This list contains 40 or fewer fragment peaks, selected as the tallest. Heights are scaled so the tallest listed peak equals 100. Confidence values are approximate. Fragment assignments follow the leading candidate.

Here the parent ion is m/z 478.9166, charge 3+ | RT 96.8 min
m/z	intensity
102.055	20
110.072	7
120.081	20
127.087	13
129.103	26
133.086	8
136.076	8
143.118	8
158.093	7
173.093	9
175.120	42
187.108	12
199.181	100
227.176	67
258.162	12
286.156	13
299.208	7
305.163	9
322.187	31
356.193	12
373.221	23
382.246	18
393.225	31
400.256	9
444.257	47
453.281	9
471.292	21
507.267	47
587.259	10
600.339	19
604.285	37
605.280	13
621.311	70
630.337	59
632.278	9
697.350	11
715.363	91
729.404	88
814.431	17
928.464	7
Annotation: 175.120 (y(1)); 322.187 (y(2)); 393.225 (y(3)); 507.267 (y(4)); 621.311 (y(5)); 299.208 (b(3)); 400.256 (b(4)); 471.292 (b(5)); 600.339 (b(6)); 715.363 (b(7)); 814.431 (b(8)); 158.093 (y(1)-NH3); 305.163 (y(2)-NH3); 604.285 (y(5)-NH3); 382.246 (b(4)-H2O); 453.281 (b(5)-H2O); 697.350 (b(7)-H2O); 173.093 (int TA); 102.055 (immonium E); 120.081 (immonium F)
Putative IDs:
* KGLTAEDVNNAFR, probability 99%
Elemental formula: C61H99N19O21
Precursor mass error: +1.2 ppm
Bonds covered: 10 of 12
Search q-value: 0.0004
Taxon: Marchantia polymorpha
Precursor neutral mass: 1433.728 Da
Residues whose order the peaks leave open: K1-L3

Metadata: Source species: Marchantia polymorpha. Digestion enzyme: trypsin. The mass spectrometer used was Q Exactive, with HCD as the fragmentation method.